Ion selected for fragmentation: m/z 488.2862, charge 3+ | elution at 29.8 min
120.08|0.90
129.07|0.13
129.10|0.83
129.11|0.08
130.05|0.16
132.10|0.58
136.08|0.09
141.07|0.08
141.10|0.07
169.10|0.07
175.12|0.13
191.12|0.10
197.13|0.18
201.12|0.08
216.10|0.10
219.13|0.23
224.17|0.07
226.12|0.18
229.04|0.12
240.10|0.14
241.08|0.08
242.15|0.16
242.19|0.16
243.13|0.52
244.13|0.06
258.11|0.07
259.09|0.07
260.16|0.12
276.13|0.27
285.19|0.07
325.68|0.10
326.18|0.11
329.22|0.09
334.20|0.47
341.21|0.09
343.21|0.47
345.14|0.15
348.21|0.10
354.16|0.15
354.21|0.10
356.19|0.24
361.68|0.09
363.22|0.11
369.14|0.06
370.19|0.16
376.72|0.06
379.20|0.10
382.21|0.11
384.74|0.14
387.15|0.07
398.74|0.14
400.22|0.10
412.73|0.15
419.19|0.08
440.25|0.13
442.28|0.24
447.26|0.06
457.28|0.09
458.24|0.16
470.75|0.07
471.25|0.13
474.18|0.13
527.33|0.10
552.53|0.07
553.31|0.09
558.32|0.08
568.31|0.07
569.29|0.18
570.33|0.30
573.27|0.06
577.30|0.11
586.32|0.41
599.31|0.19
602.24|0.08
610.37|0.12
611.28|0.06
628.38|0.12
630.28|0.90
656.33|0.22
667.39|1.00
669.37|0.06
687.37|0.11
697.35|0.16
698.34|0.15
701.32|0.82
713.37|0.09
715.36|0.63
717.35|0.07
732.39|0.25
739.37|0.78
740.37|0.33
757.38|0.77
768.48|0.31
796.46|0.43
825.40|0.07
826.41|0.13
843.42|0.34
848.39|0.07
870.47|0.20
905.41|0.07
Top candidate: KRLETPAPQVPAR
How sure: 0.99
Next best: n/a
Modifications: none; Elemental formula: C64H111N21O18; Mass error: -3.3 ppm; Bonds covered: 8 of 12; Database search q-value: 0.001; Source protein: ProSAAS (PCSK1N, Q9UHG2); Termini: one end was not made by the enzyme; Order taken from the database: K1-E4, P11-A12
Ions assigned:
* 667.39 = y6
* 334.20 = y6++
* 343.21 = y3
* 796.46 = b7
* 570.33 = y5
* 442.28 = y4
* 398.74 = b7++
* 175.12 = y1
* 610.37 = b5-H2O
* 628.38 = b5
* 363.22 = b6++
* 326.18 = y3-NH3
* 325.68 = y6-NH3++
* 354.21 = b6-H2O++
* 527.33 = b4
* 553.31 = y5-NH3
* 129.11 = R immonium
* 447.26 = b8++

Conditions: Sampled organism(s): Homo sapiens. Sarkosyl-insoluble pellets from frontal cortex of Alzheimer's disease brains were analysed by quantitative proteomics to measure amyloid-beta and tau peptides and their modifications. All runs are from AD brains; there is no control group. Experimental condition: material: frontal cortex; clinical group: Alzheimer's disease. Proteolysis: Lys-N. The fragmentation method was HCD, and the measurements were made on Orbitrap Eclipse.